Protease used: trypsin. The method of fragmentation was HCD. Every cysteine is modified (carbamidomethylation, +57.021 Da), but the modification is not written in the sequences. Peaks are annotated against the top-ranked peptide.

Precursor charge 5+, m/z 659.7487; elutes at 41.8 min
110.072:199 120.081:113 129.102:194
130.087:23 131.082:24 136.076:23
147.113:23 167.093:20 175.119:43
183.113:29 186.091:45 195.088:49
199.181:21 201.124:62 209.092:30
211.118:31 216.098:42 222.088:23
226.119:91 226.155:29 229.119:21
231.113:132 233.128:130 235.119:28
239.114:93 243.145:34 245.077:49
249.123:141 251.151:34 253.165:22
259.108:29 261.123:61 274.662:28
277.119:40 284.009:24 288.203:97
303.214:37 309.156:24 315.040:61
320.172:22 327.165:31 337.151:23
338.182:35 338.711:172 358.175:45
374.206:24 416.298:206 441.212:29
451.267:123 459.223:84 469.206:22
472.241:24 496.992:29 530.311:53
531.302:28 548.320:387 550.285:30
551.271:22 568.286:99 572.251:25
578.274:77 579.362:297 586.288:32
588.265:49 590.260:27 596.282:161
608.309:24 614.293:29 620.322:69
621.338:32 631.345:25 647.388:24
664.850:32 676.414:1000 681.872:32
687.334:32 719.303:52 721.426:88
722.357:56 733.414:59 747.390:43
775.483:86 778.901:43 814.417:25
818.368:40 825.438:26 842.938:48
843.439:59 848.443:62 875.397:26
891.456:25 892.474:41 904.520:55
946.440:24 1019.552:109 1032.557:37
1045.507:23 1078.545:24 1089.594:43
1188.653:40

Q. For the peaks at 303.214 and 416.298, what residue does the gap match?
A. The gap amounts to 113.084; the matching residue is leucine or isoleucine (L/I) at residue mass 113.084.

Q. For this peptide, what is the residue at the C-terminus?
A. K, lysine.

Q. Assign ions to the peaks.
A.
147.11 → y1 +K
303.21 → y2 +R
416.30 → y3 +L
579.36 → y4 +Y
676.41 → y5 +P
338.71 → y5++
775.48 → y6 +V
904.52 → y7 +E
1019.55 → y8 +D
631.35 → y10++ +NK
681.87 → y11++ +T
747.39 → y12++ +M
825.44 → y14++ +GV
277.12 → b2 +EF
614.29 → b5 +VTH
129.10 → y1-H2O
130.09 → y1-NH3
259.11 → b2-H2O
358.18 → b3-H2O
459.22 → b4-H2O
596.28 → b5-H2O
1078.55 → b9-H2O
608.31 → b10-H2O++
664.85 → b11-H2O++
722.36 → b12-H2O++
778.90 → b13-H2O++
814.42 → b14-H2O++
842.94 → b15-H2O++
892.47 → b16-H2O++
249.12 → a2
183.11 → int. VT-H2O
201.12 → int. VT
211.12 → int. TH-CO
216.10 → int. TN
226.16 → int. PK
229.12 → int. LD
233.13 → int. PY-CO
235.12 → int. HP
239.11 → int. TH
243.15 → int. NK
245.08 → int. DE
251.15 → int. HL
261.12 → int. PY
320.17 → int. VTH-H2O
338.18 → int. VTH
374.21 → int. PYL
472.24 → int. KDEV
530.31 → int. PYLR
733.41 → int. PKWAHL
110.07 → imm. H
120.08 → imm. F
136.08 → imm. Y
843.44 → b15-H2O++ isotope

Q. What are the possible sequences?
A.
  EFVTHPKWAHLDIAGVMTNKDEVPYLRK - secure, 99%

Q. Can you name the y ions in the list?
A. y1, y2, y3, y4, y5, y6, y7, y8, y10, y11, y12 and y14.